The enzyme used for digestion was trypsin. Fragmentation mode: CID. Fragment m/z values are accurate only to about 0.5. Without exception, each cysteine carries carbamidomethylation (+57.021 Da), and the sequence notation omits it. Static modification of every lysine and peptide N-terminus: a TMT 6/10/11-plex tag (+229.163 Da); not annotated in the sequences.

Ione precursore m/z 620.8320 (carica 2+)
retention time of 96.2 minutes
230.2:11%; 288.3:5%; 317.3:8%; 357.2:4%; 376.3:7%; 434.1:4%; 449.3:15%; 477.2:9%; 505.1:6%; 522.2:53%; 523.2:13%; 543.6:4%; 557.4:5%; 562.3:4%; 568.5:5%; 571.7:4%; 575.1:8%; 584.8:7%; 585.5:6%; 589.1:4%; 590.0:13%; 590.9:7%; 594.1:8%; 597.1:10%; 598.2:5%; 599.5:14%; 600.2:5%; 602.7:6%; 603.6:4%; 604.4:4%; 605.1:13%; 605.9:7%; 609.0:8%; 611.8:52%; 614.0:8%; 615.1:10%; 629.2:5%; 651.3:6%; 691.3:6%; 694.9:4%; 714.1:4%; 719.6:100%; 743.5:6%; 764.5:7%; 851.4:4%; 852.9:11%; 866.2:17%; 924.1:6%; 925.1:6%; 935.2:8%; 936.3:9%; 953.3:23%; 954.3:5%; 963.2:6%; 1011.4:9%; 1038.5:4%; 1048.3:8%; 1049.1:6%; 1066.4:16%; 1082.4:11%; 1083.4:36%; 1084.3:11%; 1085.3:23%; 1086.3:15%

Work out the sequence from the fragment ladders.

The precursor is at m/z 620.8320, its charge is 2+, and its neutral mass is 1239.649 Da.

y ladder, starting at 19.018 for water plus a proton, read from the C-terminus:
y2 288.3: +269.3 = a gap, perhaps L/I + R
y4 522.2: +233.9 = a gap, perhaps A + Y, or F + S, or H + P, or M(+15.99) + S
y5 651.3: +129.1 = E
y6 764.5: +113.2 = L/I
Subtract the last y ion from the whole peptide (MH+): 476.2 = a gap, perhaps C(+57.02) + S, after taking off the terminal +229.16

Series: b; read from: N-terminus; start: a proton (1.007):
b2 477.2: +476.2 = a gap, perhaps C(+57.02) + S, after taking off the terminal +229.16
b3 590.0: +112.8 = L/I
b5 866.2: +276.2 = a gap, perhaps E + F, or E + M(+15.99), or L/I + Y
b6 953.3: +87.1 = S
b7 1066.4: +113.1 = L/I
Mass difference, last b ion to MH+ minus H2O: 156.2 = R

b 866.2 plus y 522.2 differs from the neutral mass plus two protons by 146.7 = F

So far the sequence reads <gap 476.2>LEFSLR, with masses in place of the unread parts. I and L are not distinguished.

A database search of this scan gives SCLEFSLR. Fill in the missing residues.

- (+229.16)-SC(+57.02): calculated 476.226, observed 476.2
Peptide mass: 1239.648 Da (calculated).

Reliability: confident
Fragment matches: 522.2 y(4); 611.8 precursor-18^2; 953.3 b(6); 866.2 b(5); 1066.4 b(7); 449.3 a(2); 590.0 b(3); 523.2 y(4) M+1; 477.2 b(2); 935.2 b(6)-18; 1048.3 b(7)-18; 764.5 y(6); 590.9 b(3) M+1; 1049.1 b(7)-18 M+1; 505.1 y(4)-17; 651.3 y(5); 954.3 b(6) M+1; 288.3 y(2); 562.3 a(3); 357.2 y(3)-18